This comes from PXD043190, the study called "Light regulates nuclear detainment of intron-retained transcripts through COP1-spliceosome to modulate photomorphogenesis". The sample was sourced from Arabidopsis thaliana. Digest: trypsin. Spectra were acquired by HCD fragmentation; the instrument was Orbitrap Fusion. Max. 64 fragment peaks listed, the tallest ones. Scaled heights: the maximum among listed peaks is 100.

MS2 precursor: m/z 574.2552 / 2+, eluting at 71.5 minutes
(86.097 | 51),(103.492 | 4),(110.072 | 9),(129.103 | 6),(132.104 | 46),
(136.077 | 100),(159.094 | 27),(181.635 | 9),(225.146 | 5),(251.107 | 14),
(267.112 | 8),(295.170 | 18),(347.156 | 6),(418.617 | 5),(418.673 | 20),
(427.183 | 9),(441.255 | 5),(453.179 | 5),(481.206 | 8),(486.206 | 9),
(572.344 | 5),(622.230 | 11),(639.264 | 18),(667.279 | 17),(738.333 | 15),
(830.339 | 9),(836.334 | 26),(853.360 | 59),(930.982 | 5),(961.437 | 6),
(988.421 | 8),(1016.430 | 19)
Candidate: WGEHEVDYL
P(correct): 0.99
Modifications: none; Molecular formula: C53H70N12O17; Theoretical neutral mass: 1146.4982 Da; Precursor error: -2.0 ppm; Explained intensity: 70%; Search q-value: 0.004; Measured neutral mass: 1146.496 Da; Termini: one end was not made by the enzyme; Order not fixed by the main ion series: G2-E5
Peaks accounted for:
(86.097 | 51) "immonium L/I",(103.492 | 4) "unassigned",(110.072 | 9) "immonium H",(129.103 | 6) "unassigned",(132.104 | 46) "y1+",
(136.077 | 100) "immonium Y",(159.094 | 27) "immonium W",(181.635 | 9) "unassigned",(225.146 | 5) "unassigned",(251.107 | 14) "unassigned",
(267.112 | 8) "int EH",(295.170 | 18) "y2+",(347.156 | 6) "unassigned",(418.617 | 5) "unassigned",(418.673 | 20) "unassigned",
(427.183 | 9) "b7++",(441.255 | 5) "unassigned",(453.179 | 5) "int GEHE",(481.206 | 8) "unassigned",(486.206 | 9) "unassigned",
(572.344 | 5) "unassigned",(622.230 | 11) "unassigned",(639.264 | 18) "b5+",(667.279 | 17) "unassigned",(738.333 | 15) "b6+",
(830.339 | 9) "unassigned",(836.334 | 26) "unassigned",(853.360 | 59) "b7+",(930.982 | 5) "unassigned",(961.437 | 6) "y8+",
(988.421 | 8) "unassigned",(1016.430 | 19) "b8+"